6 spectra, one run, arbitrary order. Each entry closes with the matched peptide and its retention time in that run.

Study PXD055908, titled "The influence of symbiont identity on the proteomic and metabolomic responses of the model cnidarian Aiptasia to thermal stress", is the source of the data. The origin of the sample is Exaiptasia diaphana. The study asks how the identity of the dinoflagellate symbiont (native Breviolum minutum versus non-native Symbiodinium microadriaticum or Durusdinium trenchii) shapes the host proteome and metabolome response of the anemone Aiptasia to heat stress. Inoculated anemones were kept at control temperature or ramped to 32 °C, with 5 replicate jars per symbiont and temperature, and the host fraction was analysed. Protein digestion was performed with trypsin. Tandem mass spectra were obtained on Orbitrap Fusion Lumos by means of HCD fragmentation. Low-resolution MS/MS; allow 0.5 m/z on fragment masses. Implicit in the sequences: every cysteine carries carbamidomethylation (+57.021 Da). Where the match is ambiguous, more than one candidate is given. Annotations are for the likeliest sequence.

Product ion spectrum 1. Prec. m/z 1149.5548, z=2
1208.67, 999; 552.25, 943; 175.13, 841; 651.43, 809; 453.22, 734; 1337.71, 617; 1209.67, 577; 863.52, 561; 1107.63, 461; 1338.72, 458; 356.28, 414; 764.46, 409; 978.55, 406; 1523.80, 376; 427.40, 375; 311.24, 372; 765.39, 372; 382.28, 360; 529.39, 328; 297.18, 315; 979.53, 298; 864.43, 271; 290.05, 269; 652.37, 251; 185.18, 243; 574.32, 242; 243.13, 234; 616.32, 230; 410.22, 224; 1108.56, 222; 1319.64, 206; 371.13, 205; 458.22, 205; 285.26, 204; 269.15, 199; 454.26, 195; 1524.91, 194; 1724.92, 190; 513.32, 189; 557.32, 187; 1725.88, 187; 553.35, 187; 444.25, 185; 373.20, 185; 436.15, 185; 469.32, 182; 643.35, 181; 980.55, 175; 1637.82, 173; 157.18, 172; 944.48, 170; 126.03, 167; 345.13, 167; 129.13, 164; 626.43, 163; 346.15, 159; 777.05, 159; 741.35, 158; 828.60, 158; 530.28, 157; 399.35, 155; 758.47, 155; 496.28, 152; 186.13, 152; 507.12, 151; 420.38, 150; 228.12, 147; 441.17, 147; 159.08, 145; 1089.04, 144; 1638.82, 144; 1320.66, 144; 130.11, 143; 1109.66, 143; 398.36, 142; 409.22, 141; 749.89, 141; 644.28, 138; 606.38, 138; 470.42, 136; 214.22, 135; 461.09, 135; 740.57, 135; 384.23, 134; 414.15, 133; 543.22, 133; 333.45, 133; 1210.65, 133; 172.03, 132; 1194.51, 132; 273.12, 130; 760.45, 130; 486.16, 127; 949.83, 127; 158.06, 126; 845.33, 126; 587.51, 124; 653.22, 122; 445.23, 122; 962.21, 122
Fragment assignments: 157.18 is a2+ or y1-H2O+, 159.08 is W immonium, 175.13 is y1+, 185.18 is b2+, 214.22 is a3+, 273.12 is y2-NH3+, 290.05 is y2+, 356.28 is b4+, 399.35 is a5+, 409.22 is b5-H2O+, 410.22 is b5-NH3+, 427.40 is b5+, 453.22 is y3+, 454.26 is y3+ isotope, 552.25 is y4+, 553.35 is y4+ isotope, 557.32 is b6-NH3+, 574.32 is b6+, 643.35 is b7-H2O+, 651.43 is y5+, 652.37 is y5+ isotope, 758.47 is b8-NH3+, 764.46 is y6+, 863.52 is y7+, 864.43 is y7+ isotope, 944.48 is b9-NH3+, 978.55 is y8+, 979.53 is y8+ isotope, 1107.63 is y9+, 1108.56 is y9+ isotope, 1208.67 is y10+, 1209.67 is y10+ isotope, 1337.71 is y11+, 1338.72 is y11+ isotope, 1523.80 is y12+, 1524.91 is y12+ isotope, 1637.82 is y13+, 1638.82 is y13+ isotope, 1724.92 is y14+, 1725.88 is y14+ isotope
Best hit: ALGNAFSNWETEDVIVVYDR [0.99]
Eluted at 69.4 min

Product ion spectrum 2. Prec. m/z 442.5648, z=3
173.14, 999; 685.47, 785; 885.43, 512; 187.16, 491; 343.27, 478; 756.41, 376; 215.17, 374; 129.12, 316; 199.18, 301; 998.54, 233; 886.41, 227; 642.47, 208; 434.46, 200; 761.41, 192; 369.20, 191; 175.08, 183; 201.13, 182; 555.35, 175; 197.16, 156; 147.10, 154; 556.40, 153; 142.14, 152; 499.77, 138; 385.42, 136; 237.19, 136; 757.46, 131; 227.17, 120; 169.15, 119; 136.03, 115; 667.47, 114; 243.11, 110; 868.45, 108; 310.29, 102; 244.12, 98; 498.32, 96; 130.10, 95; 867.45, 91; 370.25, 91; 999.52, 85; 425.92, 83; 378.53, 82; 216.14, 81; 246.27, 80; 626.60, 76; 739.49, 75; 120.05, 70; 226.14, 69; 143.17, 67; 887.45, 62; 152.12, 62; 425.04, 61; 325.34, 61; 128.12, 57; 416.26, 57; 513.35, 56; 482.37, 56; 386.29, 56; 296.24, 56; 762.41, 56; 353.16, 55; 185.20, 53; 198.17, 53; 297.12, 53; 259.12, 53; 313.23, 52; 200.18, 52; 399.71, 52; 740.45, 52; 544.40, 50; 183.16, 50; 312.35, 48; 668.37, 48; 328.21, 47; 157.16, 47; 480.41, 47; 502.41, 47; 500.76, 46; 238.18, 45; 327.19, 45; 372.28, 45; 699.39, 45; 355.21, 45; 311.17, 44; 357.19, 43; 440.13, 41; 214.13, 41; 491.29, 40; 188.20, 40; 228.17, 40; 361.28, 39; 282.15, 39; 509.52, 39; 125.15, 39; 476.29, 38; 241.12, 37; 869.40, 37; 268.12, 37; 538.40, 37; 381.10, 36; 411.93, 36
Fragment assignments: 175.08 is y1+, 187.16 is a2+, 197.16 is b2-H2O+, 215.17 is b2+, 310.29 is b3-H2O+, 328.21 is b3+, 369.20 is y3+, 498.32 is y4+, 499.77 is y9++, 555.35 is y5+, 642.47 is y6+, 667.47 is b6-NH3+, 668.37 is b6-NH3+ isotope, 756.41 is y7+, 757.46 is y7+ isotope, 867.45 is y8-H2O+, 868.45 is y8-NH3+, 869.40 is y8-NH3+ isotope, 885.43 is y8+, 886.41 is y8+ isotope, 998.54 is y9+, 999.52 is y9+ isotope
Best hit: LTIIENSGEGHR [0.99]
Eluted at 19.5 min

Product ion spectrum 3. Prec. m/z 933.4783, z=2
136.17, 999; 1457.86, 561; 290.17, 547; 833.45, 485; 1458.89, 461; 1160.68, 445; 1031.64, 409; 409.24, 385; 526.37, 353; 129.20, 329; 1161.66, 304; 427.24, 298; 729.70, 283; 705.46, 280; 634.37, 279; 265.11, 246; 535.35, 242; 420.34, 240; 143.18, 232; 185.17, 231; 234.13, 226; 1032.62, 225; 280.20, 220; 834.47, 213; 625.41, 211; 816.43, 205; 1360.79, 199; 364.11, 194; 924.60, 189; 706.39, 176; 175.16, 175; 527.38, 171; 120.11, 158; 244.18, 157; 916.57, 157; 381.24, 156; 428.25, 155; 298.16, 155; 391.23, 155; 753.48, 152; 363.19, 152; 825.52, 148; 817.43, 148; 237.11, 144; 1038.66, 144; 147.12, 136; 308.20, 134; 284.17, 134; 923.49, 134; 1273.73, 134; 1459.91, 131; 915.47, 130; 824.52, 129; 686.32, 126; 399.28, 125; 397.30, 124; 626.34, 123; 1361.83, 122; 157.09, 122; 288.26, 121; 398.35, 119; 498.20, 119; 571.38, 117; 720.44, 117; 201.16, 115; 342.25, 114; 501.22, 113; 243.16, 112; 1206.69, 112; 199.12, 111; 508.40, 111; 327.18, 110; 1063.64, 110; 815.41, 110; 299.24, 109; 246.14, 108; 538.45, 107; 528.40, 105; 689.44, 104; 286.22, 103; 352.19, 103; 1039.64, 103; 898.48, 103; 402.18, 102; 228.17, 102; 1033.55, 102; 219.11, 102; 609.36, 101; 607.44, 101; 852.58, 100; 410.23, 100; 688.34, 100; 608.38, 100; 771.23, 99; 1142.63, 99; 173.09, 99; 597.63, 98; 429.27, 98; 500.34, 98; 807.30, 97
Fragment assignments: 129.20 is y1-H2O+, 136.17 is Y immonium, 147.12 is y1+, 234.13 is y2+, 280.20 is a3+, 290.17 is b3-H2O+, 308.20 is b3+, 381.24 is a4+, 391.23 is b4-H2O+, 409.24 is b4+, 410.23 is b4+ isotope, 420.34 is y4+, 535.35 is y5+, 634.37 is y6+, 688.34 is b7-H2O+ or y7-NH3+, 705.46 is y7+, 706.39 is b7+, 729.70 is y14++, 816.43 is y8-NH3+, 833.45 is y8+, 834.47 is y8+ isotope, 916.57 is b9-H2O+, 924.60 is parent-H2O++, 1031.64 is y10+, 1032.62 is y10+ isotope, 1142.63 is y11-H2O+, 1160.68 is y11+, 1273.73 is y12+, 1360.79 is y13+, 1361.83 is y13+ isotope, 1457.86 is y14+, 1458.89 is y14+ isotope
Best hit: GSYTPSLEVVQAVDSVSK [0.99]
Eluted at 60.2 min

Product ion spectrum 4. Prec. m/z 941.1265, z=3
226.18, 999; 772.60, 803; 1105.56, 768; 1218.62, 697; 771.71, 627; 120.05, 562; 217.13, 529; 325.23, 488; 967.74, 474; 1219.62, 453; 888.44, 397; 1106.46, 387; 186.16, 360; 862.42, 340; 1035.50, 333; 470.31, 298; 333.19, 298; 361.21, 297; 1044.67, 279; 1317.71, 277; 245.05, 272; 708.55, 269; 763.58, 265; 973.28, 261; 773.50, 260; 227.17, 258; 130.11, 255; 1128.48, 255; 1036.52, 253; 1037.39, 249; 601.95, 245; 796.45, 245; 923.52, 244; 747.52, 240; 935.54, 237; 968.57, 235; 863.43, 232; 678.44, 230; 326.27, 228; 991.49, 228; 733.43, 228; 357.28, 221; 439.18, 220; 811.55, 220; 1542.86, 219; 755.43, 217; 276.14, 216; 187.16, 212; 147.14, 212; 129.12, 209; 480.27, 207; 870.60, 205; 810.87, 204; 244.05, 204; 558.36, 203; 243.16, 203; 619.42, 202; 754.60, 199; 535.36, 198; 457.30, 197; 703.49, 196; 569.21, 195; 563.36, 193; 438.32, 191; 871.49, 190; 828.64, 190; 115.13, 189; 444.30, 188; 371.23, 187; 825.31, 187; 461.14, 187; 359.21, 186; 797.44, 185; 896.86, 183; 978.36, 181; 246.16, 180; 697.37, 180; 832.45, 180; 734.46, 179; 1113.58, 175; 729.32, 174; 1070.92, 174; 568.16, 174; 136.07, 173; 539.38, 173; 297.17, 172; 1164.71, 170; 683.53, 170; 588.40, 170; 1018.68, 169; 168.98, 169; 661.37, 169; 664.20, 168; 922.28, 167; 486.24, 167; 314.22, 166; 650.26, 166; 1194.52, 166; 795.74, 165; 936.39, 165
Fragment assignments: 120.05 is F immonium, 129.12 is y1-H2O+, 130.11 is y1-NH3+, 147.14 is y1+, 186.16 is b2+, 243.16 is y2-NH3+, 333.19 is b3+, 361.21 is y3+, 619.42 is y5+, 661.37 is b6+, 747.52 is y6+, 771.71 is y13++, 862.42 is y7+, 863.43 is y7+ isotope, 888.44 is b8+, 967.74 is y16++, 991.49 is y8+, 1035.50 is b9+, 1036.52 is b9+ isotope, 1105.56 is y9+, 1106.46 is y9+ isotope, 1218.62 is y10+, 1219.62 is y10+ isotope, 1317.71 is y11+, 1542.86 is y13+
Best hit: GQFQAEQVFPFPQVLNEDQEETLK [0.99]
Eluted at 70.6 min

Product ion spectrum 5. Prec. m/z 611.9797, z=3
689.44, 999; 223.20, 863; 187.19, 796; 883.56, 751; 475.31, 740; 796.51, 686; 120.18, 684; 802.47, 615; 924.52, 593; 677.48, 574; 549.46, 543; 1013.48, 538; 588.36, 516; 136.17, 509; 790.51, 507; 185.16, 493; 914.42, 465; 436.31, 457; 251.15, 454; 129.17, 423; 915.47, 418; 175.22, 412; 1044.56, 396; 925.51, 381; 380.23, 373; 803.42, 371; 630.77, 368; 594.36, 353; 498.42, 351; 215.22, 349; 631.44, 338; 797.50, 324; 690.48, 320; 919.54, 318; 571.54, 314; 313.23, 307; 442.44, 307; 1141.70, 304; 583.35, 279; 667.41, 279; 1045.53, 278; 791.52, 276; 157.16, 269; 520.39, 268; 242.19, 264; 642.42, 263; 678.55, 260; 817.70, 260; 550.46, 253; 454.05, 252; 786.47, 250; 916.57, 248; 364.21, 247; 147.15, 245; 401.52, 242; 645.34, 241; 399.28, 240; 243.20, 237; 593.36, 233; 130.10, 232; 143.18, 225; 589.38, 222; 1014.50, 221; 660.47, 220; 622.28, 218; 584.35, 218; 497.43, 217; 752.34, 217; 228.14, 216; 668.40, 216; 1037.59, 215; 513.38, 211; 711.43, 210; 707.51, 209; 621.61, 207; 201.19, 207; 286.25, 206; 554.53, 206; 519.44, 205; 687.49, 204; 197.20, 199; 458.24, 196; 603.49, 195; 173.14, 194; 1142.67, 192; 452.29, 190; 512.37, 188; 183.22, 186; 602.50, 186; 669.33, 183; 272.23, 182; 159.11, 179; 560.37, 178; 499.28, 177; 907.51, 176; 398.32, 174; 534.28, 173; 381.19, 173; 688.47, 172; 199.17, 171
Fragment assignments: 120.18 is F immonium, 143.18 is b2++, 157.16 is y1-H2O+, 175.22 is y1+, 272.23 is y2-NH3+, 398.32 is b3+, 436.31 is y3+, 458.24 is b7++, 513.38 is b4+, 549.46 is y4+, 550.46 is y4+ isotope, 642.42 is b5+, 660.47 is y5-NH3+, 677.48 is y5+, 678.55 is y5+ isotope, 790.51 is y6+, 791.52 is y6+ isotope, 802.47 is b6+, 803.42 is b6+ isotope, 919.54 is y7+, 1044.56 is b8+, 1045.53 is b8+ isotope
Best hit: QRLDECLELQLFNR [0.99]
Eluted at 58.2 min

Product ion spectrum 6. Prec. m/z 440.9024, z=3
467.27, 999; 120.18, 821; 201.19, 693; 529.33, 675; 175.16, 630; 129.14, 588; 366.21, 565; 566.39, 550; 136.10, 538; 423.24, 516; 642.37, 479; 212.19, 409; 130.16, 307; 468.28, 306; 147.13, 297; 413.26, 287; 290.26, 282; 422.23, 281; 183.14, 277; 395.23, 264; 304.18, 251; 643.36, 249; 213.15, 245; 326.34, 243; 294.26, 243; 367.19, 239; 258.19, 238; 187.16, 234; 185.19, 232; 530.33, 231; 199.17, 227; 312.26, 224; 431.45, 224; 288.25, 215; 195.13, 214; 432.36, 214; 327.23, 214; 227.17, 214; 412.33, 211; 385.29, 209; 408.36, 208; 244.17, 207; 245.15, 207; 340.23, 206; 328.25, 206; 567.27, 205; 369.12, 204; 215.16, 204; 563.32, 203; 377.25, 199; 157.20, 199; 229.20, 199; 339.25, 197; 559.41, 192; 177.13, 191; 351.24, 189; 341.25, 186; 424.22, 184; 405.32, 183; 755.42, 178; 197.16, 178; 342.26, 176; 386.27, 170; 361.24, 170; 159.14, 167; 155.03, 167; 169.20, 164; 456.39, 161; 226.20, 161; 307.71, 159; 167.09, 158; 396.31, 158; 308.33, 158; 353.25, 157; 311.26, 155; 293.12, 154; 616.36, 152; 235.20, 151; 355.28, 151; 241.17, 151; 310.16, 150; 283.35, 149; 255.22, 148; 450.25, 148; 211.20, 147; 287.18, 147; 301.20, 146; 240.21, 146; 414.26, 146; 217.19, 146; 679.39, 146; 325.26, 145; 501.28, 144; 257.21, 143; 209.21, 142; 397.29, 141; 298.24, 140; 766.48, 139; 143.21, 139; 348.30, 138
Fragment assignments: 136.10 is Y immonium, 157.20 is y1-H2O+, 175.16 is y1+, 201.19 is a2+, 211.20 is b2-H2O+, 229.20 is b2+, 304.18 is y2+, 340.23 is y5++, 366.21 is b3+, 450.25 is y3-NH3+, 467.27 is y3+, 468.28 is y3+ isotope, 529.33 is b4+, 530.33 is b4+ isotope, 566.39 is y4+, 567.27 is y4+ isotope, 642.37 is b5+, 643.36 is b5+ isotope, 679.39 is y5+, 755.42 is b6+
Best hit: DIHYILVYER [0.99]
Eluted at 47.7 min